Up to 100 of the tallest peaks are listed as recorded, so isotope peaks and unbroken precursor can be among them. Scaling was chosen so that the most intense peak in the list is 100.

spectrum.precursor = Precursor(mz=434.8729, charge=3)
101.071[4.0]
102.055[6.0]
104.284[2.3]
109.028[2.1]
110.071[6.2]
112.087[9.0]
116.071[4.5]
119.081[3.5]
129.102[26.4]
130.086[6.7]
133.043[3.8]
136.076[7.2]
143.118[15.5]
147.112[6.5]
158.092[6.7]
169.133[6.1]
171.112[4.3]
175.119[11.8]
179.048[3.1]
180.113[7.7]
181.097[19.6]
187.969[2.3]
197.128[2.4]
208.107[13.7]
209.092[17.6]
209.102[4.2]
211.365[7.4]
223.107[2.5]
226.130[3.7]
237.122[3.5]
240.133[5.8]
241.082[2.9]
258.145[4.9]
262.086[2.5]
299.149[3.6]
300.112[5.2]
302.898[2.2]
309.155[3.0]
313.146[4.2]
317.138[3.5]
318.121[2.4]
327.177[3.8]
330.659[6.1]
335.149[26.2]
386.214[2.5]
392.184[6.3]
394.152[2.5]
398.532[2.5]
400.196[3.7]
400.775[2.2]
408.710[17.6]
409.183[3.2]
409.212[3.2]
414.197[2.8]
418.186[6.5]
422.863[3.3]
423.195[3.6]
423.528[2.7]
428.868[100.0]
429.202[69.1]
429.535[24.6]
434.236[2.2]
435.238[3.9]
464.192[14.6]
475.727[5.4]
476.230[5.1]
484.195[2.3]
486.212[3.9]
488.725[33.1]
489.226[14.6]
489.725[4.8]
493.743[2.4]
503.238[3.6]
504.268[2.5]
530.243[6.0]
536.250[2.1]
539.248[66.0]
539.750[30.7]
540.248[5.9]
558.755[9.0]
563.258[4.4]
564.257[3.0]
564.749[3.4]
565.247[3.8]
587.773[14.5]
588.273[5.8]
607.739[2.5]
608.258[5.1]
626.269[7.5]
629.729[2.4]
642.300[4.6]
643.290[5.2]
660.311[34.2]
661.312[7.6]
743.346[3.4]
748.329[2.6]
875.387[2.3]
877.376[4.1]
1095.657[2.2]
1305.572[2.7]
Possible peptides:
#1 QPTC(+57.02)RPVEC(+57.02)R [99%]
Mods: carbamidomethylation on C4 and carbamidomethylation on C9; Monoisotopic mass: 1301.5969 Da; Share of listed intensity explained: 72%; Bonds covered: 9 of 9; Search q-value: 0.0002; Observed mass: 1301.597 Da
Ions assigned:
a(1): 101.071
immonium E: 102.055
immonium R-NH3: 112.087
immonium C(cam): 133.043
y(1)-NH3: 158.092
internal-PV-CO: 169.133
y(1): 175.119
internal-PV: 197.128
b(2)-H2O: 208.107
b(2)-NH3: 209.092
internal-TC(+57.02): 262.086
b(3)-H2O: 309.155
b(5)-H2O²⁺: 313.146
y(2)-H2O: 317.138
y(2)-NH3: 318.121
y(5)²⁺: 330.659
y(2): 335.149
y(9)³⁺: 392.184
y(6)-NH3²⁺: 400.196
y(6)²⁺: 408.710
y(6)²⁺+i: 409.212
internal-TC(+57.02)R: 418.186
precursor-H2O³⁺: 428.868
precursor-H2O³⁺+i: 429.202
precursor-H2O³⁺+2i: 429.535
y(3): 464.192
b(8)-H2O²⁺: 475.727
b(8)-H2O²⁺+i: 476.230
y(7)²⁺: 488.725
y(7)²⁺+i: 489.226
y(7)²⁺+2i: 489.725
y(8)-H2O²⁺: 530.243
y(8)²⁺: 539.248
y(8)²⁺+i: 539.750
y(8)²⁺+2i: 540.248
y(4): 563.258
y(4)+i: 564.257
b(9)²⁺: 564.749
b(9)²⁺+i: 565.247
y(9)²⁺: 587.773
y(9)²⁺+i: 588.273
b(5)-NH3: 626.269
y(5)-H2O: 642.300
b(5): 643.290
y(5): 660.311
y(5)+i: 661.312

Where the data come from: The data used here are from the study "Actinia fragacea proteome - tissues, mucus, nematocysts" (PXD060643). Organism(s): Actinia fragacea. Conditions of this sample: material: nematocysts; extract: SDT buffer protein extract, trypsin digest. The digest was prepared with trypsin. These spectra were measured on Q Exactive HF.